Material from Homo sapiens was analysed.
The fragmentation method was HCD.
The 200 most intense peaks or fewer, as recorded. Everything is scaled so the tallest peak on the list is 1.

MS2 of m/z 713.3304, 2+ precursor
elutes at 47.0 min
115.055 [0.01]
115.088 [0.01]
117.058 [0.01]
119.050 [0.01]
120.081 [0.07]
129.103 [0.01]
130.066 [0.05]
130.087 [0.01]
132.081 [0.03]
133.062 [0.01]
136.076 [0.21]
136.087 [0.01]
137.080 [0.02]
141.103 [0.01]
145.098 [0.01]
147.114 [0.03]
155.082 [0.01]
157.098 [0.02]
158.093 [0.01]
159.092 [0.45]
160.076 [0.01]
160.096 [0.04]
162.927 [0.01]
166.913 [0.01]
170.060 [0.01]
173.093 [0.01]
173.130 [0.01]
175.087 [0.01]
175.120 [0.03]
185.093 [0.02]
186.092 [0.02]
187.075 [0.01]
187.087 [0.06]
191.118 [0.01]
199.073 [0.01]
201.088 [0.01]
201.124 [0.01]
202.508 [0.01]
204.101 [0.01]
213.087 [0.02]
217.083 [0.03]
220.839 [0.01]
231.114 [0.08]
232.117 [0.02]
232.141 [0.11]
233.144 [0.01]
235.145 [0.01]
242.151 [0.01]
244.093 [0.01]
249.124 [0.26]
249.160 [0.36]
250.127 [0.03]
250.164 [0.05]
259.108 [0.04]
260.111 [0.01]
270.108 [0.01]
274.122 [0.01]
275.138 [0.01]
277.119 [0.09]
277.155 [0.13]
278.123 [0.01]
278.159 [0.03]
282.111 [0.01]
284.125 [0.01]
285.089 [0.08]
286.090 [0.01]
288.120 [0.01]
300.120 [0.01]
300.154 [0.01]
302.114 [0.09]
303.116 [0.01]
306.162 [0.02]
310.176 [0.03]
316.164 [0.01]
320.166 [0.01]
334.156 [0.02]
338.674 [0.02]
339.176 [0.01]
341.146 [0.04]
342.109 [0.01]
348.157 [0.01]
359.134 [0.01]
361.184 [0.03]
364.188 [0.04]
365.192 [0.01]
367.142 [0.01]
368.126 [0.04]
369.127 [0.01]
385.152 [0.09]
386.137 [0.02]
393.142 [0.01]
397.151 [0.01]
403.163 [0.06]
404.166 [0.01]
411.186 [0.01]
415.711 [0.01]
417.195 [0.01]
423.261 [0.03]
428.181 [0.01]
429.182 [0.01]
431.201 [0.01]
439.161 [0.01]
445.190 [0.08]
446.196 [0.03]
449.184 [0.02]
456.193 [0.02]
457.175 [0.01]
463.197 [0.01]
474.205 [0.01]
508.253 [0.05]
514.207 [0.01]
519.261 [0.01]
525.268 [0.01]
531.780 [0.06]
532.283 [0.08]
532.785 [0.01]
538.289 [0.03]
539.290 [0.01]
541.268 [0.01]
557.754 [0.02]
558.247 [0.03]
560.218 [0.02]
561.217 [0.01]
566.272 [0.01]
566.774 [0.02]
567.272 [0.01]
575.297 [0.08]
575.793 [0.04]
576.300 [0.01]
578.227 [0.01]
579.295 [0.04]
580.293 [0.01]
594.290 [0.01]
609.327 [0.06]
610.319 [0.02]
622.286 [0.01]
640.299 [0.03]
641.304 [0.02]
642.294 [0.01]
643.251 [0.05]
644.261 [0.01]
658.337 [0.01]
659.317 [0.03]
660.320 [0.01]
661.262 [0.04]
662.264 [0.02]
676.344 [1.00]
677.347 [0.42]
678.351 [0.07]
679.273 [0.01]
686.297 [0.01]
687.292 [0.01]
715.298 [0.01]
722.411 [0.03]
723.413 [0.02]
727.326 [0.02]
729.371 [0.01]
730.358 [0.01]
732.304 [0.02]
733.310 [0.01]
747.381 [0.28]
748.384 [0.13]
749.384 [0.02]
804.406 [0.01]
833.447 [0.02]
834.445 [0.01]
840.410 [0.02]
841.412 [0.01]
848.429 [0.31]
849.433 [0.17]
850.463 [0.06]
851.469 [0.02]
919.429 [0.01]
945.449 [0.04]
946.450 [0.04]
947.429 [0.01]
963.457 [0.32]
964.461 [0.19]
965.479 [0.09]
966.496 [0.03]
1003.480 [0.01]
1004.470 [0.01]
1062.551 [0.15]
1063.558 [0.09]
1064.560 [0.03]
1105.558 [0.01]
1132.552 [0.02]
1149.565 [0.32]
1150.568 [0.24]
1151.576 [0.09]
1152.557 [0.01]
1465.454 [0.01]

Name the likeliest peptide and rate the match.
EFWDTAPAFEGR
Confidence in the match: 0.99

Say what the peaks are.
120.081 Imm-F
145.098 int(TA-CO)
155.082 int(TA-H2O)
158.093 y1-NH3
159.092 Imm-W
160.096 Imm-W+i
173.093 int(TA)
175.120 y1
199.073 int(DT-H2O)
217.083 int(DT)
232.141 y2
233.144 y2+i
249.124 a2
250.127 a2+i
259.108 b2-H2O
260.111 b2-H2O+i
270.108 int(DTA-H2O)
274.122 int(WD-CO)
277.119 b2
278.123 b2+i
288.120 int(DTA)
302.114 int(WD)
303.116 int(WD)+i
306.162 int(FW-CO)
316.164 int(PAF)
334.156 int(FW)
338.674 y6²⁺
339.176 y6²⁺+i
348.157 int(AFE)
361.184 y3
385.152 int(WDT-H2O)
403.163 int(WDT)
404.166 int(WDT)+i
415.711 y8-H2O²⁺
445.190 b3-H2O
446.196 b3-H2O+i
449.184 int(FWD)
463.197 b3
508.253 y4
560.218 b4-H2O
561.217 b4-H2O+i
566.272 y10-H2O²⁺
578.227 b4
579.295 y5
640.299 y11-NH3²⁺
658.337 y6-H2O
659.317 y6-NH3
660.320 y6-NH3+i
661.262 b5-H2O
662.264 b5-H2O+i
676.344 y6
677.347 y6+i
678.351 y6+2i
679.273 b5
729.371 y7-H2O
730.358 y7-NH3
732.304 b6-H2O
733.310 b6-H2O+i
747.381 y7
748.384 y7+i
749.384 y7+2i
848.429 y8
849.433 y8+i
945.449 y9-H2O
946.450 y9-H2O+i
963.457 y9
964.461 y9+i